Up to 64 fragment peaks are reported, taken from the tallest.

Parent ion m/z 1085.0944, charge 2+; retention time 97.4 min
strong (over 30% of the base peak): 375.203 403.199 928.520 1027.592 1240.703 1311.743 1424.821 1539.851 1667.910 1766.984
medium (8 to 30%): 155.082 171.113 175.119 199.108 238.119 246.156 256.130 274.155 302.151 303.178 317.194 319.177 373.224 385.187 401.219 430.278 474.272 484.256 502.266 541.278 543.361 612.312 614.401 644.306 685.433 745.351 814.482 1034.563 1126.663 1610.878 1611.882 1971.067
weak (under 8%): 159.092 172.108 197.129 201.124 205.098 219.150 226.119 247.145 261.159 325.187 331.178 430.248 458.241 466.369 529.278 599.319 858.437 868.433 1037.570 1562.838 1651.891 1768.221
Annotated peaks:
155.08: int(PG)
171.11: a2
175.12: y1
199.11: b2
205.10: int(GF)
219.15: int(FV-CO)
238.12: b3-H2O
246.16: y2
247.15: int(FV)
256.13: b3
302.15: int(PGF)
317.19: y3
375.20: a4
385.19: b4-H2O
401.22: int(PGFV)
403.20: b4
430.28: y4
458.24: int(PGFVG)
474.27: a5
484.26: b5-H2O
502.27: b5
529.28: int(PGFVGA)
541.28: b6-H2O
543.36: y5
612.31: b7-H2O
614.40: y6
685.43: y7
745.35: b8
814.48: y8
858.44: b9
928.52: y9
1027.59: y10
1034.56: y21 2+
1126.66: y11
1240.70: y12
1311.74: y13
1424.82: y14
1539.85: y15
1610.88: y16
1611.88: y16 isotope
1667.91: y17
1766.98: y18
1971.07: y20
Best match: TPGFVGADLANVVNEAALLAAR, probability 99%
Modified residues: none | Molecular formula: C96H157N27O30 | Theoretical neutral mass: 2168.1590 Da | Bonds covered: 21 of 21 | Observed mass: 2168.174 Da

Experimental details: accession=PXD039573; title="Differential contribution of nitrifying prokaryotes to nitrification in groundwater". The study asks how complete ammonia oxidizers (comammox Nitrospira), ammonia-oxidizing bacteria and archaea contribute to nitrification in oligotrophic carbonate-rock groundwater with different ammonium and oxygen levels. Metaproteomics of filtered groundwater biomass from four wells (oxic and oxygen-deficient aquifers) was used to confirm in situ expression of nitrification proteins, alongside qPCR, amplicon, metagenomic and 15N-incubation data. Experimental condition: material: groundwater filter biomass (0.2 µm); setting: karstic carbonate rock aquifer groundwater; extract: phenol-chloroform protein extract, in-gel tryptic digest. Proteins were cut into peptides with trypsin. The measurements used Q Exactive HF as the mass spectrometer and HCD for fragmentation.